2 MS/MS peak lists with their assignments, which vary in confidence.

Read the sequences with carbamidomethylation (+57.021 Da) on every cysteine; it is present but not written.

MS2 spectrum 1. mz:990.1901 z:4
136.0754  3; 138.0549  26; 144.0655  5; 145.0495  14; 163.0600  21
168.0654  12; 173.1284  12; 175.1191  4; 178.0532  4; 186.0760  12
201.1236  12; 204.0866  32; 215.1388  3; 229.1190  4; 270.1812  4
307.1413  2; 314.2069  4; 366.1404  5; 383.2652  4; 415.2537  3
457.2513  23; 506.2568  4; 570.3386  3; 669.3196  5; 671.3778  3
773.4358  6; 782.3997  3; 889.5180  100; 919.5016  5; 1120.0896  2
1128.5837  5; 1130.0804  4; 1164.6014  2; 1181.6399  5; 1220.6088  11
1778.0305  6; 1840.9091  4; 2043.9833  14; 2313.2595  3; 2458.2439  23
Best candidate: no reliable match

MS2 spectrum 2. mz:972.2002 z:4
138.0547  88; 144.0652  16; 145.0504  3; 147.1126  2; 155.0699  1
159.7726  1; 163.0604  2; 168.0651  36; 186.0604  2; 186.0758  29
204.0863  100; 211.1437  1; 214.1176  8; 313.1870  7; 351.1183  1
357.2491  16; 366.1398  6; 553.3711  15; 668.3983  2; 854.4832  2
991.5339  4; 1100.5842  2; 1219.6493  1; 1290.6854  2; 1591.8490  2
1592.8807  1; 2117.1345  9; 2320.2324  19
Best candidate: VNVVNSTLAEVHWDPVPLK carrying about 1769 Da of N-glycan of unsettled composition
Assignment confidence: 90%
Fragment matches: [(147.1126, "y1"), (357.2491, "y3"), (553.3711, "y5"), (668.3983, "y6"), (854.4832, "y7"), (991.5339, "y8"), (1219.6493, "y10"), (1290.6854, "y11"), (1591.8490, "y14"), (214.1176, "b2"), (313.1870, "b3"), (138.0547, "ox HexNAc fragment"), (144.0652, "ox HexNAc fragment"), (168.0651, "ox HexNAc-2H2O"), (186.0758, "ox HexNAc-H2O"), (204.0863, "ox HexNAc"), (366.1398, "ox HexHexNAc"), (2117.1345, "Y0"), (2320.2324, "Y1"), (211.1437, "internal-PL")]

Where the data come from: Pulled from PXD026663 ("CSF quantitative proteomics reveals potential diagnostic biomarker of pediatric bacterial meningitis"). The sample was sourced from Homo sapiens. Proteins were digested with trypsin. The experiment used Q Exactive as its mass spectrometer. These are deconvoluted peaks, so an ion of higher charge, the precursor included, can appear at its 1+ m/z.